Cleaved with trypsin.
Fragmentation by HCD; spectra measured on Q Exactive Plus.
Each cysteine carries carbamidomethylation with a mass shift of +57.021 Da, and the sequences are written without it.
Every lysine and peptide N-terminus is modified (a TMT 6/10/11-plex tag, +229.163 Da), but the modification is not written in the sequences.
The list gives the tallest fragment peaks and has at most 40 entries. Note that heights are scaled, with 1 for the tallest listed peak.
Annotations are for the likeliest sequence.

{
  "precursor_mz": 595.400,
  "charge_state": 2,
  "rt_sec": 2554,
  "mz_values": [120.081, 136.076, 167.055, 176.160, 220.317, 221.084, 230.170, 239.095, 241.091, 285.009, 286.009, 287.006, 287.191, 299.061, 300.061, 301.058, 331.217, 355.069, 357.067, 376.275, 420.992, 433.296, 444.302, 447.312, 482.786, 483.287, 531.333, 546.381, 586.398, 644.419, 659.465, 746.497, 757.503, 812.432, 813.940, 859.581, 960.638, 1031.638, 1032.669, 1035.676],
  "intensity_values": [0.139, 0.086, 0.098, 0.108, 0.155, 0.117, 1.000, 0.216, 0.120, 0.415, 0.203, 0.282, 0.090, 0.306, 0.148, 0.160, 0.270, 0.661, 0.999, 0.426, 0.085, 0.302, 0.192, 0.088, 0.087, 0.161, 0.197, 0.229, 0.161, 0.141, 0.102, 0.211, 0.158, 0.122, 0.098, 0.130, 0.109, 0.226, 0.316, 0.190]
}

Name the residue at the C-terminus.
Lysine, symbol K.

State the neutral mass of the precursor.
1188.785 Da [(m/z − 1.00728) × 2].

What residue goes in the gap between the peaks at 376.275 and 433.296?
Subtraction gives 57.021, which matches the residue mass of glycine (G) (57.021).

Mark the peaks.
y1 +K (376.275) | y2 +G (433.296) | y3 +L (546.381) | y4 +L (659.465) | y5 +S (746.497) | y6 +L (859.581) | b1 +T (331.217) | b2 +L (444.302) | b3 +S (531.333) | b4 +L (644.419) | b5 +L (757.503) | precursor-H2O²⁺ (586.398) | whole tag (230.170)

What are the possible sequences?
TLSLLGK
Assignment confidence: very strong, 99%
Next best: none close

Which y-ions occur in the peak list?
y1, y2, y3, y4, y5 and y6.

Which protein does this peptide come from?
Carbohydrate kinase family protein (DQK91_09390, A0A6P1ZHZ5), residues 56 to 62.